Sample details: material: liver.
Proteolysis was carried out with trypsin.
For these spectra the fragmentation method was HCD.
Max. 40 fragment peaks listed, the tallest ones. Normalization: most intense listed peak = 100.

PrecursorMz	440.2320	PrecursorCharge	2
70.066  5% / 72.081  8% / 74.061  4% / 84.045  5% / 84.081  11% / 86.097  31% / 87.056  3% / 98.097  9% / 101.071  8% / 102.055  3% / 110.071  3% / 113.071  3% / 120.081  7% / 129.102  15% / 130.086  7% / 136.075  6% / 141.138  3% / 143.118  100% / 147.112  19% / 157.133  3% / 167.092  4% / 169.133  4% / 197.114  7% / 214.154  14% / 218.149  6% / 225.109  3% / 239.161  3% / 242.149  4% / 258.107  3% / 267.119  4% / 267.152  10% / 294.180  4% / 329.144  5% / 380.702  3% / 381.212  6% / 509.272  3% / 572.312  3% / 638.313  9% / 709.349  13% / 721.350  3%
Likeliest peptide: (+57.02)-LAEQYAK (strong)
PTMs: carbamidomethylation on the N-terminus; Elemental formula: C39H62N10O13; Share of listed intensity explained: 73%; Bond coverage: 6 of 6; Measured neutral mass: 878.449 Da; Order taken from the database: none
Peak annotations:
70.066  5% <unassigned> / 72.081  8% <unassigned> / 74.061  4% <unassigned> / 84.045  5% <Imm-E-H2O> / 84.081  11% <Imm-K-NH3> / 86.097  31% <Imm-L/I> / 87.056  3% <unassigned> / 98.097  9% <unassigned> / 101.071  8% <Imm-Q> / 102.055  3% <Imm-E> / 110.071  3% <unassigned> / 113.071  3% <unassigned> / 120.081  7% <unassigned> / 129.102  15% <y1-H2O> / 130.086  7% <y1-NH3> / 136.075  6% <Imm-Y> / 141.138  3% <unassigned> / 143.118  100% <a1> / 147.112  19% <y1> / 157.133  3% <unassigned> / 167.092  4% <unassigned> / 169.133  4% <unassigned> / 197.114  7% <unassigned> / 214.154  14% <a2> / 218.149  6% <y2> / 225.109  3% <unassigned> / 239.161  3% <unassigned> / 242.149  4% <b2> / 258.107  3% <int(EQ)> / 267.119  4% <unassigned> / 267.152  10% <unassigned> / 294.180  4% <unassigned> / 329.144  5% <int(AEQ)> / 380.702  3% <unassigned> / 381.212  6% <y3> / 509.272  3% <y4> / 572.312  3% <unassigned> / 638.313  9% <y5> / 709.349  13% <y6> / 721.350  3% <unassigned>